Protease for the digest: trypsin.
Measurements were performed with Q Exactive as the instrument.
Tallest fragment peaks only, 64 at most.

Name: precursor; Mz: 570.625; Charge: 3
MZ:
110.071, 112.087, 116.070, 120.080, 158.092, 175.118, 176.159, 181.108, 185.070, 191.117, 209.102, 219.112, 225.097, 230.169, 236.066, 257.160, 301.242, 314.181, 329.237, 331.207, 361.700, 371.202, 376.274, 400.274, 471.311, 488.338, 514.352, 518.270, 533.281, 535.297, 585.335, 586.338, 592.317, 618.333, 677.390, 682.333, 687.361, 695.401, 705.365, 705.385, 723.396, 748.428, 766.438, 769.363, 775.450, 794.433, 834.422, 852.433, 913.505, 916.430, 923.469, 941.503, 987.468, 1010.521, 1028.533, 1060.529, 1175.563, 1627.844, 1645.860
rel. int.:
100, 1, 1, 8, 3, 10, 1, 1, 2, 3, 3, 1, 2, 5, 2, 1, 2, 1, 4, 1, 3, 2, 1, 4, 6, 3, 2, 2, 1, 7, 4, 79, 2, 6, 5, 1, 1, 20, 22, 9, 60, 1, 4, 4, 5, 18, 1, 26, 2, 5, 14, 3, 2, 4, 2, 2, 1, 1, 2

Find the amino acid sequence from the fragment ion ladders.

The precursor has m/z 570.625 and charge 3+, which gives a neutral mass of 1708.853 Da.

Stepping through the y ions from the C-terminus, beginning from water plus a proton (19.018):
y1 175.118: +156.100 = R
y 331.207: +156.089 = maybe R, or G + V; order not shown
y 535.297: +204.090 = maybe F + G; order not shown
y 682.333: +147.036 = M(+15.99)
y 769.363: +87.030 = S
y 916.430: +147.067 = F
y 987.468: +71.038 = A
Last y -> MH+ (whole peptide): 722.39 = a stretch that the mass alone does not identify

b series, read from the N-terminus, beginning at a proton (1.007):
b1 329.237: +328.230 = V with the terminal +229.16
b2 400.274: +71.037 = A
b3 471.311: +71.037 = A
b4 586.338: +115.027 = D
b5 723.396: +137.058 = H
b6 794.433: +71.037 = A
b7 941.503: +147.070 = F
b8 1028.533: +87.030 = S
b9 1175.563: +147.030 = M(+15.99)

Partial sequence: [TMT6plex]-VAADHAFSM[Oxidation](204.090 Da)(156.089 Da)R.

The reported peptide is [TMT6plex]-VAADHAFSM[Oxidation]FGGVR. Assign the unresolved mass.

FG accounts for the 204.090 gap (calc. 204.090).
GV accounts for the 156.089 gap (calc. 156.090).
The whole peptide comes to 1708.856 Da, against 1708.853 measured.

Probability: 99%
Explained peaks: H immonium 110.071, R-NH3 immonium 112.087, F immonium 120.080, y1-NH3 158.092, y1 175.118, int(HA-CO) 181.108, int(AF-CO) 191.117, int(HA) 209.102, int(AF) 219.112, tag ion 230.169, y2-NH3 257.160, a1 301.242, y3-NH3 314.181, b1 329.237, y3 331.207, y4-NH3 371.202, b2 400.274, b3 471.311, y5-NH3 518.270, y5 535.297, b4 586.338, y6-CH4SO 618.333, y6 682.333, a5 695.401, y7-CH4SO 705.365, b5-H2O 705.385, b5 723.396, a6 766.438, y7 769.363, b6 794.433, y8-CH4SO 852.433, a7 913.505, y8 916.430, y9-CH4SO 923.469, b7 941.503, y9 987.468, b8-H2O 1010.521, b8 1028.533, y10-CH4SO 1060.529, b9 1175.563